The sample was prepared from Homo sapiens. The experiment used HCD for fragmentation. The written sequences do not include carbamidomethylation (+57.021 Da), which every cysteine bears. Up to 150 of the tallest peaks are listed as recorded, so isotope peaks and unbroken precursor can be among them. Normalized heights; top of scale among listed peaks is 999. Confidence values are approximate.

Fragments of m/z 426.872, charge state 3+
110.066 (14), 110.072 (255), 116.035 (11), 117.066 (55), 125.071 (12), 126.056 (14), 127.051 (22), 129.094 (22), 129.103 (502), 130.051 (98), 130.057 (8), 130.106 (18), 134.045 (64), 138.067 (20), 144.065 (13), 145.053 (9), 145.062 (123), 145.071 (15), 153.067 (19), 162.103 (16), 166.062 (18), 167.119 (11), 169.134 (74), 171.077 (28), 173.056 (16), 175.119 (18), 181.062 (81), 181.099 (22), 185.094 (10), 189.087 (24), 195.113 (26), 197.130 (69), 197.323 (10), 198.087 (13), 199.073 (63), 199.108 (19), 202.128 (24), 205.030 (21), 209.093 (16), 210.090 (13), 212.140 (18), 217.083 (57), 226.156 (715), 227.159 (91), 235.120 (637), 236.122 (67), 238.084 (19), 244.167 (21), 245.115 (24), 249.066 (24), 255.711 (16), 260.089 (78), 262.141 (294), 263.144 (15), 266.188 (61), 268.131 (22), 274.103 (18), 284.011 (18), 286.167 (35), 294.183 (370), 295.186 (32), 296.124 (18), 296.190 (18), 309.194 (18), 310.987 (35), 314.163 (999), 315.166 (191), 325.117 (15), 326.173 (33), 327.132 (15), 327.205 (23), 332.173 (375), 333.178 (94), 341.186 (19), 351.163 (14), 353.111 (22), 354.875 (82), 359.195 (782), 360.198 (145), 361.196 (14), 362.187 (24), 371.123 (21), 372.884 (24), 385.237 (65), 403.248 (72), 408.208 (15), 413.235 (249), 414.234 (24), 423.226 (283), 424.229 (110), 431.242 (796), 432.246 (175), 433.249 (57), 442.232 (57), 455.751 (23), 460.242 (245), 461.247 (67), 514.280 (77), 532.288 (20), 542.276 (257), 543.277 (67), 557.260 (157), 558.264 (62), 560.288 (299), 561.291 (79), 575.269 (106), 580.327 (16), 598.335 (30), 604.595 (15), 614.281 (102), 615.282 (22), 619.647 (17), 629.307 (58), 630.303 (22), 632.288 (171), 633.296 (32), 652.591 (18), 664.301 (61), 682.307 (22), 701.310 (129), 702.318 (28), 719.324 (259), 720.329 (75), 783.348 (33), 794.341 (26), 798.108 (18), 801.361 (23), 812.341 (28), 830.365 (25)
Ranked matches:
* HPPVESGDTPKD	0.99
Calculated mass: 1277.5888 Da | Bonds covered: 10 of 11 | Observed mass: 1277.594 Da
Peak annotations:
H immonium	110.07
y1-H2O	116.04
internal SG-CO	117.07
internal SG-H2O	127.05
y1	134.05
internal SG	145.06
internal PP-CO	167.12
internal PV-CO	169.13
internal GD	173.06
internal TP-H2O	181.10
internal ES-CO	189.09
internal PP	195.11
internal PV	197.13
internal ES-H2O	199.07
internal TP	199.11
internal ES	217.08
internal PK	226.16
internal PK M+1	227.16
b2	235.12
b2 M+1	236.12
y2-NH3	245.12
internal SGD	260.09
y2	262.14
y2 M+1	263.14
internal ESG	274.10
internal PPV	294.18
internal PPV M+1	295.19
internal TPK-H2O	309.19
b3-H2O	314.16
b3-H2O M+1	315.17
internal PVE	326.17
internal TPK	327.21
b3	332.17
b3 M+1	333.18
y3-H2O	341.19
y7-H2O^2	351.16
y3	359.20
y3 M+1	360.20
a4	403.25
b4-H2O	413.24
b4-H2O M+1	414.23
internal PPVE	423.23
internal PPVE M+1	424.23
b4	431.24
b4 M+1	432.25
b4 M+2	433.25
y4-H2O	442.23
y4	460.24
y4 M+1	461.25
a5	532.29
b5-H2O	542.28
b5-H2O M+1	543.28
y5-H2O	557.26
y5-H2O M+1	558.26
b5	560.29
b5 M+1	561.29
y5	575.27
y6-H2O	614.28
y6-H2O M+1	615.28
b6-H2O	629.31
y6	632.29
y6 M+1	633.30
y7-H2O	701.31
y7-H2O M+1	702.32
y7	719.32
y7 M+1	720.33
b8-H2O	801.36
y8-H2O	830.37